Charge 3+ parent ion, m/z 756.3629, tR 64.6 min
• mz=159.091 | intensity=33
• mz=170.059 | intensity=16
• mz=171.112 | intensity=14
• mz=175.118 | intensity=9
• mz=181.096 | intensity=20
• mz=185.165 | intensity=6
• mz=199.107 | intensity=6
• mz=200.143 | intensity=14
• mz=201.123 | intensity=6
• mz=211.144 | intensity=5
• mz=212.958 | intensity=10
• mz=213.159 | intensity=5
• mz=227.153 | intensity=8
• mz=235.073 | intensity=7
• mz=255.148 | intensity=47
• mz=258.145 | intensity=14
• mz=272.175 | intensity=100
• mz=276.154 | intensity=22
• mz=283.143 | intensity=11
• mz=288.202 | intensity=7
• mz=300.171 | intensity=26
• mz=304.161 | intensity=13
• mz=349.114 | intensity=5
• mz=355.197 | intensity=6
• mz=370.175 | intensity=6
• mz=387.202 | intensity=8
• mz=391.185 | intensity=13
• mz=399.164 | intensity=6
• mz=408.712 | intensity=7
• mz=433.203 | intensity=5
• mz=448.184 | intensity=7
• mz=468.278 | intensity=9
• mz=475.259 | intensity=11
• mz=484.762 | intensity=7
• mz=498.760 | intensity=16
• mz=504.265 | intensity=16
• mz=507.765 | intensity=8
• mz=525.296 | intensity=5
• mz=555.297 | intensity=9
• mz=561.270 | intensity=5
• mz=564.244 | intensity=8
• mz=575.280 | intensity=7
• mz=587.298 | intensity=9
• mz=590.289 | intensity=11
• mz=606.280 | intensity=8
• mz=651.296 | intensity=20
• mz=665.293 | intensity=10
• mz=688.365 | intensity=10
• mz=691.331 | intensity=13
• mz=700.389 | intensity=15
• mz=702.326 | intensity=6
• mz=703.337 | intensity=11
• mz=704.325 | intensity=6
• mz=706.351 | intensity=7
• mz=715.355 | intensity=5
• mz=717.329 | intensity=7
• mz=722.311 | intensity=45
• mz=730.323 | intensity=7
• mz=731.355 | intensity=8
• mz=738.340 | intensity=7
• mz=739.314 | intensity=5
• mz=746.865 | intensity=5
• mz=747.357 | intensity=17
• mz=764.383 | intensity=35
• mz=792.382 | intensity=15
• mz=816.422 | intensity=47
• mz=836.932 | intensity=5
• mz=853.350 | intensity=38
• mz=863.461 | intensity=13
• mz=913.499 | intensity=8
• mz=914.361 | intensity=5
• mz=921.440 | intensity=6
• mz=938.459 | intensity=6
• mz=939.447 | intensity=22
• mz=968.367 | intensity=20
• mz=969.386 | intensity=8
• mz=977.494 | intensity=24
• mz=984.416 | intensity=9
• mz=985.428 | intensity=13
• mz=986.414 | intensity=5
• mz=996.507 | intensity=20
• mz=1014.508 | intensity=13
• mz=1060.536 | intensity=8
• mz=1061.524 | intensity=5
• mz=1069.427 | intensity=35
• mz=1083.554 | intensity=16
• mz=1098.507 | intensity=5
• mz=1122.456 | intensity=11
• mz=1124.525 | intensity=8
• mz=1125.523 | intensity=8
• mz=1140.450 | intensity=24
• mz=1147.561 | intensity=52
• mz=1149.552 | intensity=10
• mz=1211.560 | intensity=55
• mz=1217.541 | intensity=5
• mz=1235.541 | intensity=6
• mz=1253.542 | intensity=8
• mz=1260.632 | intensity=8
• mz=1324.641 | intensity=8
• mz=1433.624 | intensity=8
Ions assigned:
* 175.118 = y1
* 211.144 = b2
* 258.145 = SAV internal
* 304.161 = y2
* 355.197 = PSAV internal
* 433.203 = y3
* 468.278 = b5
* 525.296 = b6
* 564.244 = y4
* 575.280 = PSAVGY internal
* 665.293 = y5
* 688.365 = b7
* 717.329 = y13-H2O++
* 722.311 = y6
* 816.422 = b8
* 853.350 = y7
* 968.367 = y8
* 996.507 = b10-H2O
* 1014.508 = b10
* 1069.427 = y9
* 1122.456 = y10-H2O
* 1140.450 = y10
* 1235.541 = y11-H2O
* 1253.542 = y11
* 1433.624 = y13-H2O
Sequences that fit:
1. IPSAVGYQPTLATDMGTMQ(deam)ER | secure
Formula: C96H155N25O34S2
Mass error: +2.6 ppm
Matched intensity: 28%
Backbone bonds with an ion: 16 of 20
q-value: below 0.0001
Observed mass: 2266.067 Da
Order not shown by the fragments: I1-P2, S3-V5, P9-T10

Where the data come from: The sample was taken from Bos taurus. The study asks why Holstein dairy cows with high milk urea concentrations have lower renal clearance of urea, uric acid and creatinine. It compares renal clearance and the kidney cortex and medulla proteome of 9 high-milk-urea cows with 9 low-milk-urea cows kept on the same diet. Sample details: strain: German Holstein; material: kidney cortex and medulla; medium: total mixed ration, 15% crude protein. Proteolysis was carried out with trypsin. Acquisition was done on Q Exactive HF.